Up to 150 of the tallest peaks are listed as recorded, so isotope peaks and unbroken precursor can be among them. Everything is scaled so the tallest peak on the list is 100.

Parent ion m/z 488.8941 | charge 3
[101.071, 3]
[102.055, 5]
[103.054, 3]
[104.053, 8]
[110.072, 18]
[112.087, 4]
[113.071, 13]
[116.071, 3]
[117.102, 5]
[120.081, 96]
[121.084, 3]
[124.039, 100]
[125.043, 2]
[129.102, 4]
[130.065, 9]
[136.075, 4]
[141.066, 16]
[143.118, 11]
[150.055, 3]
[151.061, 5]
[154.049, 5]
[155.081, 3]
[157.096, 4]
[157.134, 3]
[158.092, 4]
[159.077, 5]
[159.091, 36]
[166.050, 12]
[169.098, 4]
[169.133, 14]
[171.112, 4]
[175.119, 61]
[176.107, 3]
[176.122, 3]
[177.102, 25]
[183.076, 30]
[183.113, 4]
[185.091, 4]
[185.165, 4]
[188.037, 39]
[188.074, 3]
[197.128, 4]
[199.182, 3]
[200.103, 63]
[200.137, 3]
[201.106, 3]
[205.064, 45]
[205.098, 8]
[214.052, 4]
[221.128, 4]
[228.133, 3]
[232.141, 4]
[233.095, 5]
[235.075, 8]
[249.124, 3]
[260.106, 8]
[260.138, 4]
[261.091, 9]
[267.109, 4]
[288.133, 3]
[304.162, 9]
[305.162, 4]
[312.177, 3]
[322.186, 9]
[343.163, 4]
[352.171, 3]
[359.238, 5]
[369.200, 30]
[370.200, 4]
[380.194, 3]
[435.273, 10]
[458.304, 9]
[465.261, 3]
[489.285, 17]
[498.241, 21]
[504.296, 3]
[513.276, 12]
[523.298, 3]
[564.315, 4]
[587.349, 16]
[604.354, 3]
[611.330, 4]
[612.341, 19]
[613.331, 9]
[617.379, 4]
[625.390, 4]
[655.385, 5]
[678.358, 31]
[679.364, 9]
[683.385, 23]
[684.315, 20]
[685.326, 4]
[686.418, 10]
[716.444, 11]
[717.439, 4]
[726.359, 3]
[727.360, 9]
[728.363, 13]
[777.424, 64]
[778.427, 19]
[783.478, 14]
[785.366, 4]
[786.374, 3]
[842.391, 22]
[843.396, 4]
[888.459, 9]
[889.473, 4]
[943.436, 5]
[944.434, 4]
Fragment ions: 175.119 y1, 312.177 y2, 369.200 y3, 498.241 y4, 684.315 y5, 785.366 y6, 842.391 y7, 943.436 y8, 205.064 b2, 158.092 y1-NH3, 352.171 y3-NH3, 141.066 b2-CH4SO, 102.055 immonium E, 104.053 immonium M, 110.072 immonium H, 112.087 immonium R-NH3, 120.081 immonium F, 159.091 immonium W, 121.084 immonium F iso1, 176.122 y1 iso1, 370.200 y3 iso1, 786.374 y6 iso1, 843.396 y7 iso1, 944.434 y8 iso1
Candidates, best first: {"GM(+15.99)LGFTGTWEGHR": 0.99}
PTMs: oxidation on M2
Molecular formula: C64H93N19O19S
Calculated mass: 1463.6616 Da
Error: -0.8 ppm
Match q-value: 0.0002
Looks chimeric with: AQVNELFR, charge 2, m/z 488.76; its peaks: 200.103 b2, 322.186 y2, 435.273 y3, 564.315 y4, 678.358 y5, 777.424 y6

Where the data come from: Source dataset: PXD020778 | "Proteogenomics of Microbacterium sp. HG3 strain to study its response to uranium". organism=Microbacterium sp. Experimental condition: strain: HG3. Cleavage enzyme: trypsin. Which instrument? Q Exactive HF.